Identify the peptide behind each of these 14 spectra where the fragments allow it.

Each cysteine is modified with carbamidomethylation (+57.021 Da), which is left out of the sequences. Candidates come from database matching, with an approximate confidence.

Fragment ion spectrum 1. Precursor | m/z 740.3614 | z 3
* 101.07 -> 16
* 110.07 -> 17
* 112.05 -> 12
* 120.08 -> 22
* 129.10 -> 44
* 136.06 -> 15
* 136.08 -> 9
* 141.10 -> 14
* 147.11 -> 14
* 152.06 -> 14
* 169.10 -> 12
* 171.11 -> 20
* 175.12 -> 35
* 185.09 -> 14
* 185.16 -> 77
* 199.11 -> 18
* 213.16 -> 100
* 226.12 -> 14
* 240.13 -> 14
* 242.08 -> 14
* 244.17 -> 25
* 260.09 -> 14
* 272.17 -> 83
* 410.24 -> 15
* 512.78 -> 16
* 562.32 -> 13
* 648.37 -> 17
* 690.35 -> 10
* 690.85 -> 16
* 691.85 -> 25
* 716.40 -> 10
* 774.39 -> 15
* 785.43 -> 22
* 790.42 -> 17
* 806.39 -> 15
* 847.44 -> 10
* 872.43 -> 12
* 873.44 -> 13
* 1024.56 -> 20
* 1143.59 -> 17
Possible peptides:
1. VLVPTPM[Oxidation]SHPQQPSGPPT[Phospho]PR (confidence 55%)
2. VLVPTPM[Oxidation]SHPQQPS[Phospho]GPPTPR (confidence 35%)
The site of the modification is ambiguous.
Matched peaks (top candidate): 101.07 -> immonium Q; 110.07 -> immonium H; 171.11 -> internal PT-CO; 175.12 -> y1; 185.09 -> internal PS; 185.16 -> a2; 199.11 -> internal PT; 213.16 -> b2; 226.12 -> internal PQ; 272.17 -> y2; 790.42 -> y8-H3PO4; 806.39 -> y15-H3PO4²⁺; 1143.59 -> y11-H3PO4

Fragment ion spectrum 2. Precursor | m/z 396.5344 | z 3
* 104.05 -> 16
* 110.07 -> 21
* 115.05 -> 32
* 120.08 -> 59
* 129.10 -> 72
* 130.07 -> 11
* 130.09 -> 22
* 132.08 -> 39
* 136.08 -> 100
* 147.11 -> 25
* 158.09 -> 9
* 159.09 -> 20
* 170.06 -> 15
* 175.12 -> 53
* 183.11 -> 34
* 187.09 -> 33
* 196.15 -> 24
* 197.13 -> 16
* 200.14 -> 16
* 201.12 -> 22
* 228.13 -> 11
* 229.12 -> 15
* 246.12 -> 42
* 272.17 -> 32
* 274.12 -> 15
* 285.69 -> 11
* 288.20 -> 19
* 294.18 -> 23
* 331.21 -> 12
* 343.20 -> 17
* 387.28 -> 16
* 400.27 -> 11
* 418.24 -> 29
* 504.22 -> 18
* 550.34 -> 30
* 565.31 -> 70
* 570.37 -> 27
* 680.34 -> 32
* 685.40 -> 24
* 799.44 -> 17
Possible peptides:
1. MRESYNIFK (confidence 90%)
Matched peaks: 104.05 -> immonium M; 120.08 -> immonium F; 129.10 -> y1-H2O; 130.09 -> y1-NH3; 136.08 -> immonium Y; 147.11 -> y1; 294.18 -> y2; 504.22 -> b4

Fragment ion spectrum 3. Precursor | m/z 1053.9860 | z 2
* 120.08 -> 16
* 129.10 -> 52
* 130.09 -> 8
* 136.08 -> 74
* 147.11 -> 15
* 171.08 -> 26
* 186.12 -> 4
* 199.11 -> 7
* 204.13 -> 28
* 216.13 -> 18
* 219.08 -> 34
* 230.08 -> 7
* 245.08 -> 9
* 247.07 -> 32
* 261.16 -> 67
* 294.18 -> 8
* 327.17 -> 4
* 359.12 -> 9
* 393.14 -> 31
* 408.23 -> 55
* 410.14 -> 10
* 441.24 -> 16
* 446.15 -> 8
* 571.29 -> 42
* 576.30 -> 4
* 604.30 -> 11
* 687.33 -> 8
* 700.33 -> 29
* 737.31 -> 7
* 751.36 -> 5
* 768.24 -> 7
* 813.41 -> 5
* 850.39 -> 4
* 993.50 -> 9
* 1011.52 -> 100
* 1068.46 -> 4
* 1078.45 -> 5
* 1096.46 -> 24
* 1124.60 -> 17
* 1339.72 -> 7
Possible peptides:
1. DMYGGDESKIPTIEYFGGK (confidence 99%)
Matched peaks: 120.08 -> immonium F; 129.10 -> y1-H2O; 130.09 -> y1-NH3; 136.08 -> immonium Y; 147.11 -> y1; 186.12 -> y2-H2O; 199.11 -> internal PT; 204.13 -> y2; 216.13 -> internal SK; 219.08 -> a2; 230.08 -> internal GGD; 245.08 -> internal DE; 247.07 -> b2; 261.16 -> y3; 359.12 -> internal GGDE; 393.14 -> internal YGGD; 408.23 -> y4; 410.14 -> b3; 441.24 -> internal PTIE; 571.29 -> y5; 604.30 -> internal PTIEY; 700.33 -> y6; 751.36 -> internal PTIEYF; 768.24 -> b7; 813.41 -> y7; 850.39 -> b15²⁺; 993.50 -> y9-H2O; 1011.52 -> y9; 1068.46 -> a10; 1078.45 -> b10-H2O; 1096.46 -> b10; 1124.60 -> y10; 1339.72 -> y12

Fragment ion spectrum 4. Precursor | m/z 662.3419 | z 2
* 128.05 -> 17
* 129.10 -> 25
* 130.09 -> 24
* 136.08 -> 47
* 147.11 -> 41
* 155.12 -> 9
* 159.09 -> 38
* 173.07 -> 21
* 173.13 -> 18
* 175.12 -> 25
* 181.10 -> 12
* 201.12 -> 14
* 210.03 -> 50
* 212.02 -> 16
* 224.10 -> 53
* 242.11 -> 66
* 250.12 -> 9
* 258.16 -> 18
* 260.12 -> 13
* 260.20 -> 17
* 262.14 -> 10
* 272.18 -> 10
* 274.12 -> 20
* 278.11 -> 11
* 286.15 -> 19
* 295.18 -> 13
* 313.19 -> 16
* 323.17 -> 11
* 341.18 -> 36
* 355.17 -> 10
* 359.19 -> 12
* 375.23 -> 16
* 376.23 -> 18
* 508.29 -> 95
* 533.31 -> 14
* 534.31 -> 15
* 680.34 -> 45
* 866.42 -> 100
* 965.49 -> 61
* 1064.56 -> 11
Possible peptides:
1. GTTVVWGDYGLR (confidence 99%)
Matched peaks: 136.08 -> immonium Y; 159.09 -> immonium W; 173.13 -> internal TV-CO; 175.12 -> y1; 201.12 -> internal TV; 242.11 -> b3-H2O; 258.16 -> internal VW-CO; 260.12 -> b3; 286.15 -> internal VW; 341.18 -> b4-H2O; 359.19 -> b4; 508.29 -> y4; 680.34 -> y6; 866.42 -> y7; 965.49 -> y8; 1064.56 -> y9

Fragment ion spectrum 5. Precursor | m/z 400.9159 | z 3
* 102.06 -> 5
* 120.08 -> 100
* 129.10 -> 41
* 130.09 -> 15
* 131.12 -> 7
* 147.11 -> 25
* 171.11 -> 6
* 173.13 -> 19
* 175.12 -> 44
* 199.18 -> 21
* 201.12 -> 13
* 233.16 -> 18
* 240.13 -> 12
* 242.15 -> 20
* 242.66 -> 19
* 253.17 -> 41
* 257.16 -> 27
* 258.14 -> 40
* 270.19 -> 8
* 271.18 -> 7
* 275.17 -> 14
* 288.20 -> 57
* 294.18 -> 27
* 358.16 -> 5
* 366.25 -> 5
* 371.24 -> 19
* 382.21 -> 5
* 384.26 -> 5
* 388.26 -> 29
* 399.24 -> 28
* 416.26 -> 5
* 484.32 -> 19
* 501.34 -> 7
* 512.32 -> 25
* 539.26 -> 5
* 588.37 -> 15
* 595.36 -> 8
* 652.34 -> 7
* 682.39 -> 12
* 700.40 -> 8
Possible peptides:
1. IRELTSLIQK (confidence 99%)
Matched peaks: 102.06 -> immonium E; 129.10 -> y1-H2O; 130.09 -> y1-NH3; 147.11 -> y1; 253.17 -> b2-NH3; 257.16 -> y2-H2O; 258.14 -> y2-NH3; 270.19 -> b2; 275.17 -> y2; 371.24 -> a3; 382.21 -> b3-NH3; 388.26 -> y3; 399.24 -> b3; 484.32 -> a4; 501.34 -> y4; 512.32 -> b4; 588.37 -> y5; 595.36 -> b5-H2O; 682.39 -> b6-H2O; 700.40 -> b6

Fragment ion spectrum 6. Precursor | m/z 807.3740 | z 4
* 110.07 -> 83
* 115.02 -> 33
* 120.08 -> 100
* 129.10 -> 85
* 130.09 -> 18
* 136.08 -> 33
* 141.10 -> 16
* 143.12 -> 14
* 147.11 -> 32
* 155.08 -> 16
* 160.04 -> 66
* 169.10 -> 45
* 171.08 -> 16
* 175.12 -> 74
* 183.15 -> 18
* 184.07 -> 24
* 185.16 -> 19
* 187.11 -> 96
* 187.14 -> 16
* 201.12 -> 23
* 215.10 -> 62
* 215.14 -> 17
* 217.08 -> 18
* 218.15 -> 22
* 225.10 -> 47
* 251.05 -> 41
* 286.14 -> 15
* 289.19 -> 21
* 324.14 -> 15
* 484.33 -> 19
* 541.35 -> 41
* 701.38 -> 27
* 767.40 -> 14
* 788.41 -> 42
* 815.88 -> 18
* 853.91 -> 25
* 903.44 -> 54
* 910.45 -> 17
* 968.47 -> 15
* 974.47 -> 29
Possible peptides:
1. HSFKPPARPTS[Phospho]GFGTITDSSTADSCGPLVR (confidence 25%)
2. HSFKPPARPT[Phospho]SGFGTITDSSTADSCGPLVR (confidence 15%)
3. HSFKPPARPTSGFGT[Phospho]ITDSSTADSCGPLVR (confidence 10%)
4. HSFKPPARPTSGFGTITDS[Phospho]STADSCGPLVR (confidence 10%)
5. other (confidence 40%)
The site of the modification is ambiguous.
Matched peaks (top candidate): 110.07 -> immonium H; 120.08 -> immonium F; 175.12 -> y1; 225.10 -> b2; 484.33 -> y4; 541.35 -> y5; 701.38 -> y6; 788.41 -> y7; 815.88 -> b15-H2O²⁺; 903.44 -> y8; 974.47 -> y9

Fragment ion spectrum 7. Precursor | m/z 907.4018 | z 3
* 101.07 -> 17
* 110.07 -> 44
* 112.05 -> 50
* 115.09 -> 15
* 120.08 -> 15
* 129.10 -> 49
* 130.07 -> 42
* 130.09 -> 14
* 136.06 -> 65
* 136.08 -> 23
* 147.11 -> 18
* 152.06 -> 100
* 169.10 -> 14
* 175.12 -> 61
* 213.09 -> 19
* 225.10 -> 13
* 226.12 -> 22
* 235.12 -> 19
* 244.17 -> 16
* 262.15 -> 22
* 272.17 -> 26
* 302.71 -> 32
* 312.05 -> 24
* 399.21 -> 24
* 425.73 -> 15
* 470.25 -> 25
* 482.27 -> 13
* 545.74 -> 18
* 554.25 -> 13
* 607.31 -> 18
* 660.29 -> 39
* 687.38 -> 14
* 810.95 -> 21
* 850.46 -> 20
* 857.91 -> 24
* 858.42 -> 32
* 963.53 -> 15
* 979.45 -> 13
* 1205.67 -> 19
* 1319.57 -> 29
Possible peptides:
1. SLS[Phospho]RQNS[Phospho]LLLEPDQDEQHAHSR (confidence 35%)
2. S[Phospho]LSRQNS[Phospho]LLLEPDQDEQHAHSR (confidence 30%)
3. S[Phospho]LS[Phospho]RQNSLLLEPDQDEQHAHSR (confidence 20%)
The site of the modification is ambiguous.
Matched peaks (top candidate): 101.07 -> immonium Q; 110.07 -> immonium H; 175.12 -> y1; 262.15 -> y2; 399.21 -> y3; 470.25 -> y4; 545.74 -> y9-NH3²⁺; 554.25 -> y9²⁺; 607.31 -> y5; 660.29 -> y11²⁺; 979.45 -> y8; 1319.57 -> y11

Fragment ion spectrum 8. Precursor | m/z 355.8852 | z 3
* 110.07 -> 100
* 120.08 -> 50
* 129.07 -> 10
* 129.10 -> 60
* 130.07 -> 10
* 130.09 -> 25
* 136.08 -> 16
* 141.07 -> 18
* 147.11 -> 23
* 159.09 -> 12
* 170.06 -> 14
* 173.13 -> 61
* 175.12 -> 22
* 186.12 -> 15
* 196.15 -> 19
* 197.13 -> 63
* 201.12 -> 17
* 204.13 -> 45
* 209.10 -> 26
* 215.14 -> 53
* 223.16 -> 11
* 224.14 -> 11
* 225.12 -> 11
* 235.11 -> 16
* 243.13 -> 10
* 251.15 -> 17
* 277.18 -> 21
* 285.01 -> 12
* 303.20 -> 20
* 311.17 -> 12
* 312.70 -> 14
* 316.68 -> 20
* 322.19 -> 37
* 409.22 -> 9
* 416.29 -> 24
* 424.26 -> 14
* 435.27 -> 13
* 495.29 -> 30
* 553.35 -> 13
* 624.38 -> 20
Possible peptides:
1. QLSLAHLVGK (confidence 99%)
Matched peaks: 110.07 -> immonium H; 129.10 -> y1-H2O; 130.09 -> y1-NH3; 147.11 -> y1; 173.13 -> internal LS-CO; 186.12 -> y2-H2O; 201.12 -> internal LS; 204.13 -> y2; 209.10 -> internal AH; 223.16 -> internal HL-CO; 224.14 -> b2-H2O; 225.12 -> b2-NH3; 251.15 -> internal HL; 277.18 -> y5²⁺; 303.20 -> y3; 311.17 -> b3-H2O; 312.70 -> y6²⁺; 316.68 -> b6-H2O²⁺; 322.19 -> internal LAH; 409.22 -> internal SLAH; 416.29 -> y4; 424.26 -> b4-H2O; 435.27 -> internal LAHL; 495.29 -> b5-H2O; 553.35 -> y5; 624.38 -> y6

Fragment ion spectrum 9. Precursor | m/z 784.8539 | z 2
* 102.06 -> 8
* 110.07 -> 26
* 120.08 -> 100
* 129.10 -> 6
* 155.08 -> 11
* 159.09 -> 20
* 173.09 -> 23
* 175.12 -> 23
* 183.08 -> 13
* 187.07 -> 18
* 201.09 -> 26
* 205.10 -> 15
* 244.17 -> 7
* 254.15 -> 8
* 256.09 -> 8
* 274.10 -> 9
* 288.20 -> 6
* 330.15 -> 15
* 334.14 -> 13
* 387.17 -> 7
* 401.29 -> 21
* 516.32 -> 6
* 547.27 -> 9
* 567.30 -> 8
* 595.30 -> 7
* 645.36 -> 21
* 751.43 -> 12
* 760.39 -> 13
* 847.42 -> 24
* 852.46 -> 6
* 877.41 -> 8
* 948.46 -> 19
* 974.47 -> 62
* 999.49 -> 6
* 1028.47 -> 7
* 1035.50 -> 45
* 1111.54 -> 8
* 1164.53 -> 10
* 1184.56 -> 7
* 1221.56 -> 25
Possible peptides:
1. EAFGESTSDEDLLR (confidence 99%)
Matched peaks: 102.06 -> a1; 120.08 -> immonium F; 173.09 -> a2; 175.12 -> y1; 183.08 -> b2-H2O; 187.07 -> internal GE; 201.09 -> b2; 205.10 -> internal FG; 288.20 -> y2; 330.15 -> b3-H2O; 334.14 -> internal FGE; 387.17 -> b4-H2O; 401.29 -> y3; 516.32 -> y4; 645.36 -> y5; 760.39 -> y6; 847.42 -> y7; 948.46 -> y8; 1035.50 -> y9; 1164.53 -> y10; 1221.56 -> y11

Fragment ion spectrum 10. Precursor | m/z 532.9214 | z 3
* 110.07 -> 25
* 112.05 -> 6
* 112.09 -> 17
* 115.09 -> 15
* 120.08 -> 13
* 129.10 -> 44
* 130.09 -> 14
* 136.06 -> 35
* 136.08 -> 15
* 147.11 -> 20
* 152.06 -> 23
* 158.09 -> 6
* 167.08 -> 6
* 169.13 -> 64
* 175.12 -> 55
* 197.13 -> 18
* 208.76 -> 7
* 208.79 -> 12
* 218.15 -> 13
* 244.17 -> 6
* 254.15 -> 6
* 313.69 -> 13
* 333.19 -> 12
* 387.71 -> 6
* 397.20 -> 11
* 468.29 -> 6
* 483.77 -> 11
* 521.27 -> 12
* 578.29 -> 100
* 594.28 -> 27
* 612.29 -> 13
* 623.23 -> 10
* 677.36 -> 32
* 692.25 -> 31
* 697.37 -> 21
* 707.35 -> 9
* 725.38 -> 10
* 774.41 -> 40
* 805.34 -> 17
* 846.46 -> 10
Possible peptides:
1. NRGS[Phospho]GASLPVGGTSTR (confidence 98%)
Matched peaks: 112.09 -> immonium R-NH3; 158.09 -> y1-NH3; 169.13 -> internal PV-CO; 175.12 -> y1; 197.13 -> internal PV; 254.15 -> internal PVG; 387.71 -> y8²⁺; 397.20 -> b4-H3PO4; 521.27 -> y5; 578.29 -> y6; 612.29 -> b7-H3PO4; 623.23 -> b6; 677.36 -> y7; 692.25 -> b7-H2O; 725.38 -> b8-H3PO4; 774.41 -> y8; 805.34 -> b8-H2O

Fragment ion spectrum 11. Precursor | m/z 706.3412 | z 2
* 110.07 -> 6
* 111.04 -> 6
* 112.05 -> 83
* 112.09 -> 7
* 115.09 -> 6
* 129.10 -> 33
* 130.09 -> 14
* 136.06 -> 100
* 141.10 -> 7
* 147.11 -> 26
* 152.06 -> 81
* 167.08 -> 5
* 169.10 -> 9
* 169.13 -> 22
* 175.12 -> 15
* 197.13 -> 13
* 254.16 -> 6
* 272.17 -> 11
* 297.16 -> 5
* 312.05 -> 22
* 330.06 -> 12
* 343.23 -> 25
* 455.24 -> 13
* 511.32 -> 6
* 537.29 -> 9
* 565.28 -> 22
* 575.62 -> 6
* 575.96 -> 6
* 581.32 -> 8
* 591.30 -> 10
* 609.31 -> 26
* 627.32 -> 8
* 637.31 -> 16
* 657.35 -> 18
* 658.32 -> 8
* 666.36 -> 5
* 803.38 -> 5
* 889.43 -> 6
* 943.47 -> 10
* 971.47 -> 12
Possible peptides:
1. GRGNSFTT[Phospho]PAPVK (confidence 45%)
2. GRGNS[Phospho]FTTPAPVK (confidence 25%)
3. GRGNSFT[Phospho]TPAPVK (confidence 15%)
The site of the modification is ambiguous.
Matched peaks (top candidate): 112.09 -> immonium R-NH3; 129.10 -> y1-H2O; 130.09 -> y1-NH3; 147.11 -> y1; 343.23 -> y3; 511.32 -> y5; 657.35 -> parent-H3PO4²⁺; 803.38 -> b8-H3PO4; 971.47 -> b10-H3PO4

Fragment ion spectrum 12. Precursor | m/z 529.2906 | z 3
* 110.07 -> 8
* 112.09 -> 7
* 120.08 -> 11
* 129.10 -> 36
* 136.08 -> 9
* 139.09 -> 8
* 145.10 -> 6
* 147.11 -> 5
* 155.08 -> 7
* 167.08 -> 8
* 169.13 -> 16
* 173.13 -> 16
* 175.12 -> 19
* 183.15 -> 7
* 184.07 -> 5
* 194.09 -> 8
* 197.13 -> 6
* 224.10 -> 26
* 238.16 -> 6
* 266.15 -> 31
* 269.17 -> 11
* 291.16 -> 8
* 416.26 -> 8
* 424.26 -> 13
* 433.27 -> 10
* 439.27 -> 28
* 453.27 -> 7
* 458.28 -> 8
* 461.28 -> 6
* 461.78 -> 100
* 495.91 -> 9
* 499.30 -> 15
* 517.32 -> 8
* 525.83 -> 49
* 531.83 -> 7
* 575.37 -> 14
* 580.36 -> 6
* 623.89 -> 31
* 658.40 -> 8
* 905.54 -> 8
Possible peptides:
1. ATS[Phospho]PVKPIGRPGLGR (confidence 95%)
2. AT[Phospho]SPVKPIGRPGLGR (confidence 5%)
The site of the modification is ambiguous.
Matched peaks (top candidate): 112.09 -> immonium R-NH3; 145.10 -> a2; 155.08 -> b2-H2O; 169.13 -> internal PV-CO; 175.12 -> y1; 197.13 -> internal PV; 416.26 -> y12³⁺; 424.26 -> internal PIGR; 453.27 -> y9-NH3²⁺; 461.78 -> y9²⁺; 499.30 -> y5; 517.32 -> y10-NH3²⁺; 525.83 -> y10²⁺; 575.37 -> y11²⁺; 623.89 -> y12²⁺; 658.40 -> y13-H3PO4²⁺

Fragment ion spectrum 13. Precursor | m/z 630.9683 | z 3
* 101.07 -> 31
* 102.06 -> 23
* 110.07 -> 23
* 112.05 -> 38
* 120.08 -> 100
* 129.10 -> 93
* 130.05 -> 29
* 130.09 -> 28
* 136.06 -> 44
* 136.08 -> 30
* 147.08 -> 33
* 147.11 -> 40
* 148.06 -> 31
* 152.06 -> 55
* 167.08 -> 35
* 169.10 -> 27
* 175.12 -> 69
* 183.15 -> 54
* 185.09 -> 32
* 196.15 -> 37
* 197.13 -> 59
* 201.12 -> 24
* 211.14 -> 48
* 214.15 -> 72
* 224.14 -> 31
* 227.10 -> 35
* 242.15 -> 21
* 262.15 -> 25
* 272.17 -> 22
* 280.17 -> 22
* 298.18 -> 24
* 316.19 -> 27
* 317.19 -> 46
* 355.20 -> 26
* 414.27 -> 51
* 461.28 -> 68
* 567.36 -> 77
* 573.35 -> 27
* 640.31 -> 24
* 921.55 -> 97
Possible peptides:
1. AGTPISMPS[Phospho]PMQAQPAVK (confidence 30%)
2. AGT[Phospho]PISMPSPMQAQPAVK (confidence 15%)
3. AGTPIS[Phospho]MPSPMQAQPAVK (confidence 15%)
4. other (confidence 40%)
The site of the modification is ambiguous.
Matched peaks (top candidate): 101.07 -> a2; 129.10 -> y1-H2O; 130.09 -> y1-NH3; 147.11 -> y1; 414.27 -> y4; 640.31 -> b7-H2O

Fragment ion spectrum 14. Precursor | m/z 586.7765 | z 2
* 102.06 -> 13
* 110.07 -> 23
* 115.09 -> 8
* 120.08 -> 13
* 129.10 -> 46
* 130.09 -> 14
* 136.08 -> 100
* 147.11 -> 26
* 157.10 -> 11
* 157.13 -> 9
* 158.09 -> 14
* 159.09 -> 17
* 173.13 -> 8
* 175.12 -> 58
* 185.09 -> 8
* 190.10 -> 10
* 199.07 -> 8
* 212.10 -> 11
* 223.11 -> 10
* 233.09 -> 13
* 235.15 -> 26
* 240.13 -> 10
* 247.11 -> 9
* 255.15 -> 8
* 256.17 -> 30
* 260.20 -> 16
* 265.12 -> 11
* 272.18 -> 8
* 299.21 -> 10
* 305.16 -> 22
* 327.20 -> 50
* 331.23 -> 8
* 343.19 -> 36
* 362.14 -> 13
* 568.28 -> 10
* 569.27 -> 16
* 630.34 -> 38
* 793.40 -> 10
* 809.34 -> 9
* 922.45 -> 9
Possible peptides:
1. YSEYPGVAMR (confidence 90%)
Matched peaks: 102.06 -> immonium E; 136.08 -> immonium Y; 158.09 -> y1-NH3; 175.12 -> y1; 223.11 -> a2; 233.09 -> b2-H2O; 362.14 -> b3-H2O; 630.34 -> y6; 793.40 -> y7; 922.45 -> y8

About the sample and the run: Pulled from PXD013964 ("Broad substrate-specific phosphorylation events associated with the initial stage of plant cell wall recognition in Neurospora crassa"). The sample was obtained from Neurospora crassa. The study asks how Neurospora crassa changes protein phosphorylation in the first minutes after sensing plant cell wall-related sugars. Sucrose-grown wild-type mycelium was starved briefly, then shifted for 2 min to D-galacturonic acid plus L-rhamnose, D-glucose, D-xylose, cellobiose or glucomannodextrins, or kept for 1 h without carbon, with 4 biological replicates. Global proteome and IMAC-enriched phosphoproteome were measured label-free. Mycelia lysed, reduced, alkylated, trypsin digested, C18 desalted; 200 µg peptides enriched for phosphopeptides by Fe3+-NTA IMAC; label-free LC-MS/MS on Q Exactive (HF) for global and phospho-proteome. Digestion was done with trypsin.